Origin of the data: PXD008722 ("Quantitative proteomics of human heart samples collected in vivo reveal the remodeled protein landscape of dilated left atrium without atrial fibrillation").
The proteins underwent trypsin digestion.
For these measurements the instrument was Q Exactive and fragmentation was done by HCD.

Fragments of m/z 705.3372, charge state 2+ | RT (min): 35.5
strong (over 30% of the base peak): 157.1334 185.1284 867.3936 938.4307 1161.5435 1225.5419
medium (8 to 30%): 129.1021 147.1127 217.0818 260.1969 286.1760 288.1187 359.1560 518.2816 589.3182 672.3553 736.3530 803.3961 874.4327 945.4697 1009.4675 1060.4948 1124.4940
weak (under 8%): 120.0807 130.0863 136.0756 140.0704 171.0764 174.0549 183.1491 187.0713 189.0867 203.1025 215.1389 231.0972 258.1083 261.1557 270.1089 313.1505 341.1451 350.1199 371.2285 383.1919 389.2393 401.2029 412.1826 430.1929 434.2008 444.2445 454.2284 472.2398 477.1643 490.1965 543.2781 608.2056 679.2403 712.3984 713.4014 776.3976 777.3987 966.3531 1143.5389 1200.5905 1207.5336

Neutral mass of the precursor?
Evaluating 2 × (m/z − 1.00728) gives 1408.660 Da.

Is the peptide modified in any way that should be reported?
The answer is yes: oxidation on M8.

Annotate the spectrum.
147.1127 = y1 +K, 260.1969 = y2 +L, 389.2393 = y3 +E, 518.2816 = y4 +E, 589.3182 = y5 +A, 736.3530 = y6 +M(+15.99), 867.3936 = y7 +M, 434.2008 = y7++, 938.4307 = y8 +A, 1009.4675 = y9 +A, 1124.4940 = y10 +D, 1225.5419 = y11 +T, 185.1284 = b2 +AI, 286.1760 = b3 +T, 401.2029 = b4 +D, 472.2398 = b5 +A, 543.2781 = b6 +A, 129.1021 = y1-H2O, 130.0863 = y1-NH3, 371.2285 = y3-H2O, 672.3553 = y6-CH4SO, 803.3961 = y7-CH4SO, 874.4327 = y8-CH4SO, 945.4697 = y9-CH4SO, 1060.4948 = y10-CH4SO, 1161.5435 = y11-CH4SO, 1207.5336 = y11-H2O, 383.1919 = b4-H2O, 454.2284 = b5-H2O, 157.1334 = a2, 444.2445 = a5, 187.0713 = internal DA, 189.0867 = internal TD-CO, 215.1389 = internal IT, 217.0818 = internal TD, 258.1083 = internal DAA, 270.1089 = internal TDA-H2O, 288.1187 = internal TDA, 350.1199 = internal AMM(+15.99), 359.1560 = internal TDAA, 477.1643 = internal M(+15.99)AEE

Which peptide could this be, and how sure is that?
AITDAAMM(+15.99)AEELK, 99%